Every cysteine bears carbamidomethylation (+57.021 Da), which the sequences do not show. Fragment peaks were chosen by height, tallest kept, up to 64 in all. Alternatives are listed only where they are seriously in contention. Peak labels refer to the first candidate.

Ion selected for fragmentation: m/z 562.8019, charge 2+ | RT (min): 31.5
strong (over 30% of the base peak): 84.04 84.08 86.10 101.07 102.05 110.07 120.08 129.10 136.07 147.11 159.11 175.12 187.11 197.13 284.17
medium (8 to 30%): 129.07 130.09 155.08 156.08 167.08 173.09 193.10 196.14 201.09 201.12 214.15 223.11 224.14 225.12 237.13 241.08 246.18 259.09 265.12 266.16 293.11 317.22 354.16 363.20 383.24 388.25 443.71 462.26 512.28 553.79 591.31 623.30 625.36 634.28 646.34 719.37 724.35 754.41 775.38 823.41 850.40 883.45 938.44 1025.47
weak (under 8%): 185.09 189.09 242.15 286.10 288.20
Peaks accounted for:
- imm(E-H2O), 84.04
- imm(K-NH3), 84.08
- imm(L/I), 86.10
- a(1), 101.07
- imm(E), 102.05
- imm(H), 110.07
- y(1)-H2O, 129.10
- y(1)-NH3, 130.09
- y(1), 147.11
- a(2), 214.15
- b(2)-H2O, 224.14
- b(2)-NH3, 225.12
- b(2), 242.15
- y(2)-H2O, 266.16
- y(2), 284.17
- b(3)-NH3, 354.16
- y(3), 383.24
- y(4), 512.28
- p-H2O²⁺, 553.79
- y(5), 625.36
- b(6)-H2O, 724.35
- y(6), 754.41
- b(7)-H2O, 823.41
- y(7), 883.45
Candidate: QLEELEVHK
How sure: 99%
Modifications: none; Monoisotopic mass: 1123.5873 Da; Matched intensity: 49%; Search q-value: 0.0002; Source protein: Myosin tail domain-containing protein (LOC115593208, A0A671VLB5); Organism: Sparus aurata

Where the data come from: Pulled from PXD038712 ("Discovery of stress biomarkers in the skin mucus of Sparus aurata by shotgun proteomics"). The origin of the sample is Sparus aurata. Recorded for this sample: material: skin mucus; treatment: hypoxia. The digest was prepared with trypsin. Source instrument: Q Exactive.